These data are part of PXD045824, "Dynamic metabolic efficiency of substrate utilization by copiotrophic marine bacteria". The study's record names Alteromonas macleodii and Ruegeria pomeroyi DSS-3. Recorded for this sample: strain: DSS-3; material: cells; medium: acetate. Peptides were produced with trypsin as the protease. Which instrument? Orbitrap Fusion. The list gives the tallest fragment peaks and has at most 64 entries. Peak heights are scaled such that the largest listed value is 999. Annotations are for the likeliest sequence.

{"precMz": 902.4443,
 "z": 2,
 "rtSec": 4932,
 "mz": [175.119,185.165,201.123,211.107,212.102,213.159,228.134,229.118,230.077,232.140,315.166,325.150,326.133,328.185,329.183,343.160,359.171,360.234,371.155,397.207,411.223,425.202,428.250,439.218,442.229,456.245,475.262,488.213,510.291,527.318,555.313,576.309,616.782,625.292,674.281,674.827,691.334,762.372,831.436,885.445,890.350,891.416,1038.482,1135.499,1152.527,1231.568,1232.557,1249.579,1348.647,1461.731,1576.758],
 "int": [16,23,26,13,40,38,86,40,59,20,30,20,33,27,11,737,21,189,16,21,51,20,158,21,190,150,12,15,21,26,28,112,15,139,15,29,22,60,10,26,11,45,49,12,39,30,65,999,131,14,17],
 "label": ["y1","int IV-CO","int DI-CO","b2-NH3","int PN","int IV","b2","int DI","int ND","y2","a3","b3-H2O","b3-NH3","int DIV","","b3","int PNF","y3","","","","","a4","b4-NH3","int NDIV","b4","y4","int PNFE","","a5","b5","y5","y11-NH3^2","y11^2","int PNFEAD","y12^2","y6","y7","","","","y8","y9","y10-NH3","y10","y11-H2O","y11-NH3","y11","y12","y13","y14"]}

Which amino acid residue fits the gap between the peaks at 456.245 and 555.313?
With a residue mass of 99.068, valine (V) matches the gap of 99.068.

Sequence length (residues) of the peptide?
It has 16 residues.

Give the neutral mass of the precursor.
1802.874 Da. Working: subtract the proton mass 1.00728 from the m/z, then multiply by 2.

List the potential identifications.
  INDIVPNFEADTDKGR - high

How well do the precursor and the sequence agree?
Calculated m/z: 902.4472; error: -3.2 ppm.

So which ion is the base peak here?
m/z 1249.579 = y11; the last 11 residues (PNFEADTDKGR), charge 1+.

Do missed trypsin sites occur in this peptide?
Yes, 1: after K14.

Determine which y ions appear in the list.
y1, y2, y3, y4, y5, y6, y7, y8, y9, y10, y11, y12, y13 and y14.